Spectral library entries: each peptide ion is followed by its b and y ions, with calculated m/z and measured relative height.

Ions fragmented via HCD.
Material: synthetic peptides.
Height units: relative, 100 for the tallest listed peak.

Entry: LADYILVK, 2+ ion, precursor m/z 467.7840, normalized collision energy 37
[
[147.11,83] y1
[185.13,68] b2
[246.18,98] y2
[300.16,36] b3
[359.27,90] y3
[463.22,100] b4
[472.35,28] y4
[576.30,37] b5
[635.41,31] y5
[750.44,52] y6
[821.48,54] y7
]

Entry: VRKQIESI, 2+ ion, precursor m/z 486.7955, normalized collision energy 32
[
[132.10,52] y1
[219.13,92] y2
[256.18,13] b2
[256.67,18] b4(2+)
[313.21,11] b5(2+)
[377.73,26] b6(2+)
[384.27,10] b3
[421.25,42] b7(2+)
[512.33,35] b4
[625.41,38] b5
[754.46,100] b6
[841.49,24] b7
]

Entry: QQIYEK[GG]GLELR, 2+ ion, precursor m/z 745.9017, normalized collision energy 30
[
[175.12,16] y1
[257.12,38] b2
[288.20,35] y2
[370.21,13] b3
[415.25,3] y6(2+)
[417.25,22] y3
[479.77,4] y7(2+)
[530.33,10] y4
[533.27,1] b4
[561.30,27] y8(2+)
[587.35,80] y5
[617.84,8] y9(2+)
[662.31,1] b5
[681.87,1] y10(2+)
[829.49,58] y6
[904.45,1] b6
[958.53,66] y7
[1121.59,100] y8
[1234.68,56] y9
]

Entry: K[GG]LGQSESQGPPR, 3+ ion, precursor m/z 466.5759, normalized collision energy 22
[
[175.12,4] y1
[213.63,5] y4(2+)
[272.17,5] y2
[277.66,8] y5(2+)
[314.67,3] b5(2+)
[321.17,17] y6(2+)
[356.23,9] b2
[369.22,31] y3
[379.20,12] b6(2+)
[413.25,1] b3
[422.71,16] b7(2+)
[426.25,100] y4
[429.21,1] y8(2+)
[486.74,9] b8(2+)
[493.24,1] y9(2+)
[515.25,10] b9(2+)
[521.75,4] y10(2+)
[541.31,14] b4
[554.30,29] y5
[628.34,13] b5
[641.34,40] y6
[757.38,28] b6
[770.38,2] y7
[844.42,9] b7
[857.41,3] y8
[972.47,3] b8
[1029.50,2] b9
]

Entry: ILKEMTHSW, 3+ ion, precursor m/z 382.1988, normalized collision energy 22
[
[205.10,5] y1
[227.18,3] b2
[292.13,7] y2
[427.23,1] b7(2+)
[429.19,2] y3
[459.71,27] y7(2+)
[470.75,3] b8(2+)
[516.25,100] y8(2+)
[530.24,4] y4
[661.28,4] y5
[790.32,19] y6
[918.41,2] y7
]

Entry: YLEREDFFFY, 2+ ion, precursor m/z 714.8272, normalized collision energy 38
[
[182.08,35] y1
[277.15,4] b2
[329.15,26] y2
[403.69,3] b6(2+)
[406.20,2] b3
[562.30,5] b4
[691.34,3] b5
[806.37,100] b6
[953.44,68] b7
[1023.46,2] y7
[1100.50,49] b8
[1152.50,5] y8
[1247.57,6] b9
[1265.58,2] y9
]